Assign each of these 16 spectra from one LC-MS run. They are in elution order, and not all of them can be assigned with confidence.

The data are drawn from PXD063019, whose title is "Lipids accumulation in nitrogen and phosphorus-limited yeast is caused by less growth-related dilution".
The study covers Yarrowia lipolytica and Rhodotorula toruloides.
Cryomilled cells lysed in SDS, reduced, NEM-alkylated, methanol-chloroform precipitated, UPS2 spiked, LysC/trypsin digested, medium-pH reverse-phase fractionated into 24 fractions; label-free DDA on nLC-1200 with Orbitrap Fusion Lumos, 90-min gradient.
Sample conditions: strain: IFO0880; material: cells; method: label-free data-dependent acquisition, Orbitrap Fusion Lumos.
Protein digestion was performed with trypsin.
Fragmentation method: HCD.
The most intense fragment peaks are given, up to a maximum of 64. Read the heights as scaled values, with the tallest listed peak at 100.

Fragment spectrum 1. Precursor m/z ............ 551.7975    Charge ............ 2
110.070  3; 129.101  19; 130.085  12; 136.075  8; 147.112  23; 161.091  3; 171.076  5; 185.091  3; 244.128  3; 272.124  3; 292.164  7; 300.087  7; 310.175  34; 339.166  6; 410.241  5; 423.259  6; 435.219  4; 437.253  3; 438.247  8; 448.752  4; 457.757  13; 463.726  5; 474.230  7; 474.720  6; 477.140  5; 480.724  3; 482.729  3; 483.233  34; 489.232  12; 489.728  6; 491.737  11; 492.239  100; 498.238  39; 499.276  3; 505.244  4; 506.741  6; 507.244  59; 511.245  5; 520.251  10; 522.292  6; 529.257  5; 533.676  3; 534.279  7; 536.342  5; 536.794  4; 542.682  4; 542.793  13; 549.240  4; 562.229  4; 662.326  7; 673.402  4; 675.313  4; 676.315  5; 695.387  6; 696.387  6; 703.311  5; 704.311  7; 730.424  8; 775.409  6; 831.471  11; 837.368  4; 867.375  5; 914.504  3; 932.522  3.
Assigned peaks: H immonium (110.07), y1-H2O (129.10), y1-NH3 (130.09), Y immonium (136.08), y1 (147.11), b2 (171.08), a3 (244.13), b3 (272.12), y2-H2O (292.16), y2 (310.18), y3 (423.26), y8-H2O^2+ (457.76), y9-H2O^2+ (499.28), y4 (536.34), precursor-H2O^2+ (542.79), b6-H2O (549.24), b7-H2O (662.33), y5 (673.40), y6 (730.42), b8-H2O (775.41), y7 (831.47), y8-H2O (914.50), y8 (932.52)
Interpretation: ST(-h2o)TTGHLIYK
Certainty: very low
Runners-up: STT(-h2o)TGHLIYK, very low; S(-h2o)TTTGHLIYK, very low

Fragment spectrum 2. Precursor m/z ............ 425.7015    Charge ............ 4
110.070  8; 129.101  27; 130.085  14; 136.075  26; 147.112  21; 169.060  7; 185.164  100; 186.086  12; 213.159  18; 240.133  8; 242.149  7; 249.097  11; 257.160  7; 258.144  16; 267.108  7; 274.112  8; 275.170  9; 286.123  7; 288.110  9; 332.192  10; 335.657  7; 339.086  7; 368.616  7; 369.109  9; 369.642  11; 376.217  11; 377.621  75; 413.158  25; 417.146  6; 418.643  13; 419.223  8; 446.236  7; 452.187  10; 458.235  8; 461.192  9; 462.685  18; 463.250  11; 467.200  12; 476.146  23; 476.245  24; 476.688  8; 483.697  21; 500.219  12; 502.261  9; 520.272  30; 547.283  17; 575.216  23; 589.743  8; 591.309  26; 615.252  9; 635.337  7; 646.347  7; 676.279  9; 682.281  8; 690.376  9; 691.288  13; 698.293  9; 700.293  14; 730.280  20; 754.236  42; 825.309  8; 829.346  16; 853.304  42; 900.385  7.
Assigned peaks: H immonium (110.07), y1-H2O (129.10), y1-NH3 (130.09), Y immonium (136.08), y1 (147.11), a2 (185.16), b2 (213.16), y2-H2O (257.16), y2-NH3 (258.14), y2 (275.17), int(GQE(al)) (339.09), y3 (376.22), y4 (463.25), int(GQE(al)H) (476.15), b8^2+ (483.70), y6 (635.34)
Interpretation: IVGQEHYDVATSTQK + an aluminium ion in place of three protons (+23.958 Da) (site open)
Certainty: high
Runners-up: none

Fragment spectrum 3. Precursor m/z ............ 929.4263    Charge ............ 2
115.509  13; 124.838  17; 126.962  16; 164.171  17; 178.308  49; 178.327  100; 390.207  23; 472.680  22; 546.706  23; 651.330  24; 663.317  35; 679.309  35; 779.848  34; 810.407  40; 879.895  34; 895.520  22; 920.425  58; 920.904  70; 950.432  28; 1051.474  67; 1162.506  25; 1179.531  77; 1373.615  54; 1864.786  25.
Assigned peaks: y4 (390.21), y6 (663.32), b7 (679.31), y15^2+ (779.85), y17^2+ (879.90), precursor-NH3^2+ (920.90), y9 (950.43), y10 (1051.47), y11-NH3 (1162.51), y11 (1179.53), y13 (1373.62)
Interpretation: VAENAGHQTSAESWGTGR
Certainty: high
Runners-up: none

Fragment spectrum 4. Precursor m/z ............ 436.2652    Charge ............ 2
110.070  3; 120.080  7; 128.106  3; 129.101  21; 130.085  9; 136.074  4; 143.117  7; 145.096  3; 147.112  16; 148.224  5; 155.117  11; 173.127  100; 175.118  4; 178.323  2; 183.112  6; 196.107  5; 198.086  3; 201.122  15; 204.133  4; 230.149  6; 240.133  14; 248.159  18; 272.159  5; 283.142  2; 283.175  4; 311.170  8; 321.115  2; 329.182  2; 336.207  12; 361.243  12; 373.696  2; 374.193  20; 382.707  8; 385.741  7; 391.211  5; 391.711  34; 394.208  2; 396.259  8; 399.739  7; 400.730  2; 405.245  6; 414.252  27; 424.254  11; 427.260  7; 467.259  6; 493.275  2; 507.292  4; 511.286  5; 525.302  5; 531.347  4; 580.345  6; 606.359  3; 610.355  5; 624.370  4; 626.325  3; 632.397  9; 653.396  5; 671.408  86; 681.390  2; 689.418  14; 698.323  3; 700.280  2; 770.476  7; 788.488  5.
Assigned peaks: y1-H2O (129.10), y1-NH3 (130.09), y1 (147.11), a2 (173.13), b2-H2O (183.11), int(GT(-h2o)G) (198.09), b2 (201.12), a3 (230.15), b3-H2O (240.13), y2 (248.16), int(GT(-h2o)GI) (311.17), y7^2+ (336.21), y3 (361.24), y8^2+ (385.74), precursor-H2O^2+ (427.26), b6-H2O (493.28), b6 (511.29), y5 (531.35), b7-H2O (606.36), b7 (624.37), y7-H2O (653.40), y7 (671.41), y8 (770.48)
Interpretation: TVGT(-h2o)GIITK
Certainty: very low
Runners-up: none

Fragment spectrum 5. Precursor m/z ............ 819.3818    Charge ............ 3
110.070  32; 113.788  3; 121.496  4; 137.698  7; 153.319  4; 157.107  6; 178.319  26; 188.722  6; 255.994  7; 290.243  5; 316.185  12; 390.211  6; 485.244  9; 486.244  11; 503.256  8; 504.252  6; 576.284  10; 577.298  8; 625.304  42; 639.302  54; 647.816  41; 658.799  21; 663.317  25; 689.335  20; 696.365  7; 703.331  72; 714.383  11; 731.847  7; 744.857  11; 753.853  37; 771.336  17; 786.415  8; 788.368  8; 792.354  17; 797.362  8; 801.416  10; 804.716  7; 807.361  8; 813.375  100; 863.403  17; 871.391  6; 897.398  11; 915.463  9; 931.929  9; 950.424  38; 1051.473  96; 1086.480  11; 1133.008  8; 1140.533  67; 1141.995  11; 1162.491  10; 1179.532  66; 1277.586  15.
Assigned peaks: H immonium (110.07), y1-H2O (157.11), y4 (390.21), y5 (576.28), b12^2+ (639.30), y12^2+ (658.80), y6 (663.32), b13^2+ (703.33), b14-H2O^2+ (744.86), b14^2+ (753.85), y15^2+ (771.34), b7 (786.42), b15-H2O^2+ (788.37), y7 (792.35), b15^2+ (797.36), precursor-H2O^3+ (813.38), y8 (863.40), b17^2+ (897.40), b8 (915.46), b18-H2O^2+ (931.93), y9 (950.42), y10 (1051.47), y21^2+ (1086.48), b22-NH3^2+ (1133.01), b11 (1140.53), y22-NH3^2+ (1142.00), y11-NH3 (1162.49), y11 (1179.53), b12 (1277.59)
Interpretation: RQPYAVAEN(-nh3)AGHQTSAESWGTGR
Certainty: moderate
Runners-up: none

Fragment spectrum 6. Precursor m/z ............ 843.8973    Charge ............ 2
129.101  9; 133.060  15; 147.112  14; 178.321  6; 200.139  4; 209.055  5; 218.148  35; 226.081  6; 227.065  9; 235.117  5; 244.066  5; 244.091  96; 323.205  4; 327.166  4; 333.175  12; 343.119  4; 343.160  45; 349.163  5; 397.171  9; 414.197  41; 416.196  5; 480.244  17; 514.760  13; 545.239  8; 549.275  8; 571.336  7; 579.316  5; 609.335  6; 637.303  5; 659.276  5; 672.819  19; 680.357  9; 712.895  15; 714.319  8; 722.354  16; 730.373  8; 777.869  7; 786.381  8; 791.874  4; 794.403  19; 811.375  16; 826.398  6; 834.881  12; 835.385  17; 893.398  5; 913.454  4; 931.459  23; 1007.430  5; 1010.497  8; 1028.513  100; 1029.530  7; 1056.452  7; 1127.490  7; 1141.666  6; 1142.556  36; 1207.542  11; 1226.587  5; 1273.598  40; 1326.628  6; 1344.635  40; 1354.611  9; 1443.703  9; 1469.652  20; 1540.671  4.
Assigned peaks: y1-H2O (129.10), y1 (147.11), y2-H2O (200.14), y2 (218.15), b2-H2O (226.08), b2-NH3 (227.07), int(PH) (235.12), b2 (244.09), y3 (333.18), b3 (343.16), int(NPH) (349.16), b4-NH3 (397.17), b4 (414.20), int(VAMN) (416.20), y4 (480.24), y9^2+ (514.76), b5 (545.24), int(PHNTV) (549.28), y5 (579.32), y11^2+ (637.30), b6 (659.28), y12^2+ (672.82), y6 (680.36), y13^2+ (722.35), y14-NH3^2+ (777.87), y14^2+ (786.38), y7 (794.40), precursor-H2O^2+ (834.88), precursor-NH3^2+ (835.39), b8 (893.40), y8-H2O (913.45), y8 (931.46), b9 (1007.43), y9-H2O (1010.50), y9 (1028.51), y10 (1142.56), b11 (1207.54), y11 (1273.60), y12-H2O (1326.63), y12 (1344.64), b12 (1354.61), y13 (1443.70), b13 (1469.65), b14 (1540.67)
Interpretation: N(deam)QVAMNPHNTVFDAK
Certainty: high
Runners-up: NQ(deam)VAMNPHNTVFDAK, very low

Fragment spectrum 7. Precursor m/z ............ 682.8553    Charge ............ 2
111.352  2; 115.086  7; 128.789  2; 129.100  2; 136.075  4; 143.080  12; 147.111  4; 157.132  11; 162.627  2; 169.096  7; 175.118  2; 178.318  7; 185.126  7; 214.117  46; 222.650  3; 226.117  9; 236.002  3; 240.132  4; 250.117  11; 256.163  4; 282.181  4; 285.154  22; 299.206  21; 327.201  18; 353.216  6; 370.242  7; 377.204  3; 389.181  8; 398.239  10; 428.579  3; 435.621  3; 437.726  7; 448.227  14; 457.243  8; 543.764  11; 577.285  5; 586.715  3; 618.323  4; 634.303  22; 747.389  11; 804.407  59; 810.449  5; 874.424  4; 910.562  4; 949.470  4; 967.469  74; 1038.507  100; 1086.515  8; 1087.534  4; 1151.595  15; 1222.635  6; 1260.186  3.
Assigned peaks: a2 (115.09), Y immonium (136.08), b2 (143.08), y1 (147.11), int(AI-CO) (157.13), int(AI) (185.13), b3 (214.12), int(AAI) (256.16), a4 (299.21), b4 (327.20), a5 (370.24), y3 (377.20), b5 (398.24), y5 (577.29), b7 (618.32), y6 (634.30), y7 (747.39), y8 (804.41), y9-H2O (949.47), y9 (967.47), y10 (1038.51), y11 (1151.60), y12 (1222.64)
Interpretation: AAAIAYGLGEATEK
Certainty: very high
Runners-up: none

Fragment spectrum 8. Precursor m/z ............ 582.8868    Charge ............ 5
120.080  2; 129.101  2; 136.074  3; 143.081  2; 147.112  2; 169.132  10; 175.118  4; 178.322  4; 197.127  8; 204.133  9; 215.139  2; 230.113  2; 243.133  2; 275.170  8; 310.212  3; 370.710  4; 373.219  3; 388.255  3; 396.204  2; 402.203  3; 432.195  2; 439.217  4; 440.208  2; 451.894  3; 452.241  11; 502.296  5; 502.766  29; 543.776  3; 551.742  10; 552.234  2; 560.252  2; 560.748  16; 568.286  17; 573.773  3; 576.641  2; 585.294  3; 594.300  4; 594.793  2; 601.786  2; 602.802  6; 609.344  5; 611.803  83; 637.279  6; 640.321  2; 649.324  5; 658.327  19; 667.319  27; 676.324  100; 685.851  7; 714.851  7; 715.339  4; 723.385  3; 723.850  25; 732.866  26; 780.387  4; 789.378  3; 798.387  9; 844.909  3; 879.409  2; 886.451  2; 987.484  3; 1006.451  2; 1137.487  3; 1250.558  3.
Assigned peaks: Y immonium (136.07), y1 (175.12), int(LE-CO) (215.14), int(TQ) (230.11), int(LE) (243.13), y6^2+ (370.71), y3 (373.22), y7^2+ (452.24), y8^2+ (502.77), b11^2+ (543.78), y9^2+ (568.29), b12-H2O^2+ (585.29), b12^2+ (594.30), y10-H2O^2+ (602.80), y5-NH3 (609.34), y10^2+ (611.80), b13-H2O^2+ (649.32), b13^2+ (658.33), y11-H2O^2+ (667.32), y11^2+ (676.32), b14-NH3^2+ (715.34), y6-NH3 (723.39), b14^2+ (723.85), y12^2+ (732.87), b15^2+ (780.39), y13-H2O^2+ (789.38), y13^2+ (798.39), b16^2+ (844.91), y7-NH3 (886.45)
Interpretation: CNLAGKP(ox)VICATQMLESMTYNPRPTR
Certainty: high
Runners-up: none

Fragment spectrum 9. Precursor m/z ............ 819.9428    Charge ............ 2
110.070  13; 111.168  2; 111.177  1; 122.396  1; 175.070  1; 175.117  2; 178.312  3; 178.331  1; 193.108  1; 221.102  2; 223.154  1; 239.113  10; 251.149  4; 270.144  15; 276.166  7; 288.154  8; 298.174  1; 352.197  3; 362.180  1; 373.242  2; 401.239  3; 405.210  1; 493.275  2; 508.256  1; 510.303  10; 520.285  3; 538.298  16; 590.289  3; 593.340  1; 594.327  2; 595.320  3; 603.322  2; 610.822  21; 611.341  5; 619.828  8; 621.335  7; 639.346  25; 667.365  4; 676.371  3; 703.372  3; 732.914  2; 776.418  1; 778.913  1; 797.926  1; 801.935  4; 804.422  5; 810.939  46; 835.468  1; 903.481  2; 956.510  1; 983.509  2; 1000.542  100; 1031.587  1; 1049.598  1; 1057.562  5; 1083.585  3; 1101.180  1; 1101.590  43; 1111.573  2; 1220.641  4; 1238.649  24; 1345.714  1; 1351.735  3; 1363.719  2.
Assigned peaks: H immonium (110.07), b2 (175.07), y1 (175.12), int(HT-H2O) (221.10), int(LH-CO) (223.15), int(HT) (239.11), int(LH) (251.15), b3-H2O (270.14), y2 (276.17), b3 (288.15), int(TPV) (298.17), int(LHT) (352.20), a4 (373.24), b4 (401.24), y3 (405.21), a5 (510.30), b5-H2O (520.29), b5 (538.30), y5 (590.29), y11-H2O^2+ (610.82), y11^2+ (619.83), b6-H2O (621.34), b6 (639.35), y12-H2O^2+ (667.37), y12^2+ (676.37), y6 (703.37), y13^2+ (732.91), y14^2+ (776.42), y7 (804.42), precursor-H2O^2+ (810.94), b8 (835.47), y8 (903.48), y9-NH3 (983.51), y9 (1000.54), b10-H2O (1031.59), b10 (1049.60), y10-H2O (1083.59), y10 (1101.59), y11-H2O (1220.64), y11 (1238.65), b13-H2O (1345.71), y12 (1351.74), b13 (1363.72)
Interpretation: SSLLHTPVTLANETR
Certainty: very high
Runners-up: none

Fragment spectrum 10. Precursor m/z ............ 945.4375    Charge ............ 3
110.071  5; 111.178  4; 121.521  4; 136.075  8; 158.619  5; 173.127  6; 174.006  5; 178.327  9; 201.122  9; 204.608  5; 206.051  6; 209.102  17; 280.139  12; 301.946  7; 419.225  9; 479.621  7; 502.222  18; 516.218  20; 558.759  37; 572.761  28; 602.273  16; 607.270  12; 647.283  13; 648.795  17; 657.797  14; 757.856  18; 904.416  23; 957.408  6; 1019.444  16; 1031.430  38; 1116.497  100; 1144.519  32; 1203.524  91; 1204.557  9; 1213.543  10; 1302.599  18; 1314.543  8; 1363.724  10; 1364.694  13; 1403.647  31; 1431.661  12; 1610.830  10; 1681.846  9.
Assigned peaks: H immonium (110.07), Y immonium (136.08), int(IS-CO) (173.13), int(IS) (201.12), y5 (419.23), b9^2+ (516.22), y11^2+ (558.76), b10^2+ (572.76), y12^2+ (602.27), b11-H2O^2+ (607.27), y6 (647.28), b12-H2O^2+ (657.80), b14-H2O^2+ (757.86), y9 (904.42), y10 (1019.44), b9 (1031.43), y11 (1116.50), b10 (1144.52), y12 (1203.52), b11-H2O (1213.54), y13 (1302.60), y14 (1403.65), b13 (1431.66)
Interpretation: TNHFGH(ox)TGYISTVTVSPDGSLC(nem)ASGGK
Certainty: very low
Runners-up: TNH(ox)FGHTGYISTVTVSPDGSLC(nem)ASGGK, very low

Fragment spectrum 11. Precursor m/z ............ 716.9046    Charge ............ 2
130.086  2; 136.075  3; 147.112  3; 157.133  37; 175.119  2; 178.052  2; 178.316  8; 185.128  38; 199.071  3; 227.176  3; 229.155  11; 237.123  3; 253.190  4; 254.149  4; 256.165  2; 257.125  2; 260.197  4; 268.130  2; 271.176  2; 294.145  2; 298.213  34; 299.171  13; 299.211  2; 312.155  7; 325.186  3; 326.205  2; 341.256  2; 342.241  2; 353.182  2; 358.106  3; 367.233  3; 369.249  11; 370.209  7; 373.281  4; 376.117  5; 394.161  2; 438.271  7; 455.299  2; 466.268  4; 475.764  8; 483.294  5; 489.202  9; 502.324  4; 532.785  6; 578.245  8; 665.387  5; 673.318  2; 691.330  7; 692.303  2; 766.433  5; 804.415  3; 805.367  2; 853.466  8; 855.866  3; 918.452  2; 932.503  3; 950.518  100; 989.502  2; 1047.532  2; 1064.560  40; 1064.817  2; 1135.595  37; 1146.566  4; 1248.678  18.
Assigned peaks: y1-NH3 (130.09), Y immonium (136.08), y1 (147.11), a2 (157.13), b2 (185.13), int(IL) (227.18), y2 (260.20), b3 (298.21), int(LAN) (299.17), a4 (341.26), b4 (369.25), y3 (373.28), int(TYE) (394.16), a5 (455.30), b5-NH3 (466.27), y8^2+ (475.76), b5 (483.29), y4 (502.32), y9^2+ (532.79), int(PSTYE) (578.25), y5 (665.39), int(PSTYEI) (691.33), y6 (766.43), y7 (853.47), y8-H2O (932.50), y8 (950.52), y9-NH3 (1047.53), y9 (1064.56), y10 (1135.60), y11 (1248.68)
Interpretation: AILANPSTYEILK
Certainty: very high
Runners-up: none

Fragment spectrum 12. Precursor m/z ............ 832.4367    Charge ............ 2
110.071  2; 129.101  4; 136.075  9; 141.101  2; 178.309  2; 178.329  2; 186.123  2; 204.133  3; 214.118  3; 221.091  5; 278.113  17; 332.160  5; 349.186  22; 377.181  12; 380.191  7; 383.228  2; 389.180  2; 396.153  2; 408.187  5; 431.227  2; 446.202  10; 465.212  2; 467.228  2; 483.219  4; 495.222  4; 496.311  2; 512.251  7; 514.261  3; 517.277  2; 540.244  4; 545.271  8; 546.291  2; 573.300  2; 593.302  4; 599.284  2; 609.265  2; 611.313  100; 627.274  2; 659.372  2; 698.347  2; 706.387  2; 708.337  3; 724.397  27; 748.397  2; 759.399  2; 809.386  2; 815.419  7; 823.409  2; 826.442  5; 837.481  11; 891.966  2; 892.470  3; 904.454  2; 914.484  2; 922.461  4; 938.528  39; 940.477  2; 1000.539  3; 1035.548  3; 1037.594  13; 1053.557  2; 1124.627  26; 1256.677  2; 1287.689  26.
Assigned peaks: y1-H2O (129.10), Y immonium (136.08), y2-H2O (186.12), y2 (204.13), int(GGV) (214.12), b2 (221.09), b3 (278.11), a4 (349.19), b4 (377.18), int(PGD(-h2o)GV) (408.19), a5 (512.25), y6 (514.26), b5 (540.24), y7-H2O (593.30), a6 (599.28), b6-H2O (609.27), y7 (611.31), b6 (627.27), y8-H2O (706.39), b7-H2O (708.34), y8 (724.40), b8-H2O (809.39), y9 (837.48), b9-H2O (922.46), y10 (938.53), b9 (940.48), b10-H2O (1035.55), y11 (1037.59), b10 (1053.56), y12 (1124.63), y13 (1287.69)
Interpretation: YGGVYSVTLIPGD(-h2o)GVGK
Certainty: high
Runners-up: none

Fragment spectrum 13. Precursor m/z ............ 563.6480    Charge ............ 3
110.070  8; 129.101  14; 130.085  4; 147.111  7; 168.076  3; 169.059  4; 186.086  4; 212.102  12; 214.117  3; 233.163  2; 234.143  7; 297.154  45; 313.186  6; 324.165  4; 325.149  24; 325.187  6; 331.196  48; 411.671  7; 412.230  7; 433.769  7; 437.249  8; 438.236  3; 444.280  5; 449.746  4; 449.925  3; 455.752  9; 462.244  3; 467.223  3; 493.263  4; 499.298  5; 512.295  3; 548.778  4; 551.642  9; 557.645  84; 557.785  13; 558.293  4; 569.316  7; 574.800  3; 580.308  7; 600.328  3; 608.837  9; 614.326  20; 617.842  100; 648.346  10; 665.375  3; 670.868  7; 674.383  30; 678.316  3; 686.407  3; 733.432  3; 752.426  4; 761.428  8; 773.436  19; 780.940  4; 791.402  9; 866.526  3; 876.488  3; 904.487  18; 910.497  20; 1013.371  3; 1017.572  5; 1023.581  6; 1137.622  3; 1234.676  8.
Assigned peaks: H immonium (110.07), y1-H2O (129.10), y1-NH3 (130.09), y1 (147.11), b2-H2O (168.08), b2-NH3 (169.06), b2 (186.09), int(PN) (212.10), int(GGV) (214.12), y2 (234.14), y3-H2O (313.19), b4-H2O (324.17), b4-NH3 (325.15), int(LPN) (325.19), y3 (331.20), b5-H2O (437.25), b5-NH3 (438.24), y4 (444.28), b9-H2O^2+ (449.75), y8^2+ (455.75), int(PNIH) (462.24), int(IHSE) (467.22), b10-H2O^2+ (493.26), y9^2+ (512.30), precursor-H2O^3+ (557.65), b11-H2O^2+ (557.79), y10^2+ (569.32), y11-H2O^2+ (608.84), b12-H2O^2+ (614.33), y11^2+ (617.84), b7-H2O (648.35), y12-H2O^2+ (665.38), b13-H2O^2+ (670.87), y12^2+ (674.38), int(PNIHSE) (678.32), y6 (686.41), y14^2+ (752.43), b8-H2O (761.43), y7 (773.44), y15^2+ (780.94), y8 (910.50), y9 (1023.58), y10 (1137.62), y11 (1234.68)
Interpretation: QGGVLPNIHSELLPSK
Certainty: very high
Runners-up: none

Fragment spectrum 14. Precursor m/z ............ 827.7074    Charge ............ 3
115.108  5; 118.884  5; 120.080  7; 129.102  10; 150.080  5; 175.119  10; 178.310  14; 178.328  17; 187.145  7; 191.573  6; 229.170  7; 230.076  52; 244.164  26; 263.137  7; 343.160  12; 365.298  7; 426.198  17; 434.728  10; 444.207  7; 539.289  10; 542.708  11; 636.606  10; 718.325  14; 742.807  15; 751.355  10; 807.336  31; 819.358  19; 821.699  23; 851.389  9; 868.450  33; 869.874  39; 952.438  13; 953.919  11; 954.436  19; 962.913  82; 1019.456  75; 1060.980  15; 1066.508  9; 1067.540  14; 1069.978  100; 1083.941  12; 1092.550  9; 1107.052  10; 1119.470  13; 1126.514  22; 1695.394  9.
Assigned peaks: y1-H2O (129.10), b2 (230.08), y2 (244.16), b3 (343.16), b4-H2O (426.20), y8^2+ (434.73), b4 (444.21), y13^2+ (718.33), y15^2+ (819.36), precursor-H2O^3+ (821.70), y8 (868.45), y16^2+ (869.87), y17^2+ (962.91), y18^2+ (1019.46), y19-H2O^2+ (1060.98), y19^2+ (1069.98), y20^2+ (1126.51)
Interpretation: DNLTLWTSDLSAEEPAQQEAPK with a calcium ion in place of two protons (+37.947 Da); the site is not settled
Certainty: low
Runners-up: none

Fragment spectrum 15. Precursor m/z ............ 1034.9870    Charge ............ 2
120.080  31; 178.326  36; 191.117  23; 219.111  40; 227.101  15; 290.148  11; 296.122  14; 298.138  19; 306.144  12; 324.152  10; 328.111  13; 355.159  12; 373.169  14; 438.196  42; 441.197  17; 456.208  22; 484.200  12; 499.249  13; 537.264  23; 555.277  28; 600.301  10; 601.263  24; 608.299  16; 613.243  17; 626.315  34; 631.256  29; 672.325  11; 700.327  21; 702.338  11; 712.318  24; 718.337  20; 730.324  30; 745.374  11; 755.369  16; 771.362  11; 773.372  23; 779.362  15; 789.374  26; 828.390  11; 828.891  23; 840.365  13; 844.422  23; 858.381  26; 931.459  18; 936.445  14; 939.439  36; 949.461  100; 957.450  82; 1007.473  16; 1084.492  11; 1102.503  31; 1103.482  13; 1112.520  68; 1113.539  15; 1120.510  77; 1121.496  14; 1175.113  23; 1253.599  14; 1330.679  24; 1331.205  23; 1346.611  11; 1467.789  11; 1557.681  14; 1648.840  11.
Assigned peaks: F immonium (120.08), int(AF-CO) (191.12), int(AF) (219.11), int(PE) (227.10), int(AFA) (290.15), int(PEA) (298.14), y3-H2O (306.14), y3 (324.15), b3-H2O (328.11), int(PEAG) (355.16), int(SLGD) (373.17), b4-H2O (441.20), int(PEAGT) (456.21), int(PEAGTV) (555.28), b6-H2O (613.24), b6 (631.26), b7-H2O (712.32), b7 (730.32), b8-H2O (840.37), b8 (858.38), b9-H2O (939.44), y10 (949.46), b9 (957.45), b10-H2O (1102.50), b10-NH3 (1103.48), y11 (1112.52), b10 (1120.51), b12 (1346.61)
Interpretation: EESLGDVQVYPEAGTVAFAS
Certainty: high
Runners-up: none

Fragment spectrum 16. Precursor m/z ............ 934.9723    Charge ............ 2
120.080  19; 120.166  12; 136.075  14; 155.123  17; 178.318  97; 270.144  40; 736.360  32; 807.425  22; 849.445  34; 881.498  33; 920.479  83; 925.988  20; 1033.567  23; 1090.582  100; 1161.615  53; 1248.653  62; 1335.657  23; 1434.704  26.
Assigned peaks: F immonium (120.08), b3-H2O (270.14), y6 (736.36), y7 (849.45), y8 (920.48), y9 (1033.57), y10 (1090.58), y11 (1161.62), y12 (1248.65), y14 (1434.70)
Interpretation: SSIFDASAGIALNDNFVK
Certainty: high
Runners-up: none